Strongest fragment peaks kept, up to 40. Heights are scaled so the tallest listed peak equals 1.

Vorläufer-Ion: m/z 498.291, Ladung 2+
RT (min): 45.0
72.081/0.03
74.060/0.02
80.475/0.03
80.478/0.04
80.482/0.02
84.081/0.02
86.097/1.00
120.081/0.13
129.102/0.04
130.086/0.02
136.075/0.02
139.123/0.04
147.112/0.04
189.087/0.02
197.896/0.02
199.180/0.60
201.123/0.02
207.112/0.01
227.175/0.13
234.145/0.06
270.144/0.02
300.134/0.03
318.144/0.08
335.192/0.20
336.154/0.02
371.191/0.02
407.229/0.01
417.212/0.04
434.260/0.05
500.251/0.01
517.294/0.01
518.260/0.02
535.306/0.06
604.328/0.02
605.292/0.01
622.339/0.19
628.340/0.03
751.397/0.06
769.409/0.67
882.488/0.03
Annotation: y_1 +K at 147.112; y_2 +S at 234.145; y_3 +T at 335.192; y_4 +V at 434.260; y_5 +T at 535.306; y_6 +S at 622.339; y_7 +F at 769.409; y_8 +I at 882.488; b_2 +LI at 227.175; y_1-H2O at 129.102; y_1-NH3 at 130.086; y_5-H2O at 517.294; y_6-H2O at 604.328; y_7-H2O at 751.397; a_2 at 199.180; int. ST at 189.087; int. TV at 201.123; int. FST-H2O at 318.144; int. FST at 336.154; immonium V at 72.081; immonium T at 74.060; immonium K-NH3 at 84.081; immonium L/I at 86.097; immonium F at 120.081
Top candidate: LIFSTVTSK
Assignment confidence: 0.99
Chemical formula: C46H78N10O14
Calculated mass: 994.5699 Da
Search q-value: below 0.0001
Measured neutral mass: 994.567 Da
Order taken from the database: none

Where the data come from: This one is from Schistosoma mansoni. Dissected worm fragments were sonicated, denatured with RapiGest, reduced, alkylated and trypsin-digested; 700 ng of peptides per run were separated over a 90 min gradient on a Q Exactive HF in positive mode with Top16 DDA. Sample details: material: esophageal fragment of adult worm; time: adult, 45 days after mouse infection. Digestion was done with trypsin. Data were collected on Q Exactive HF.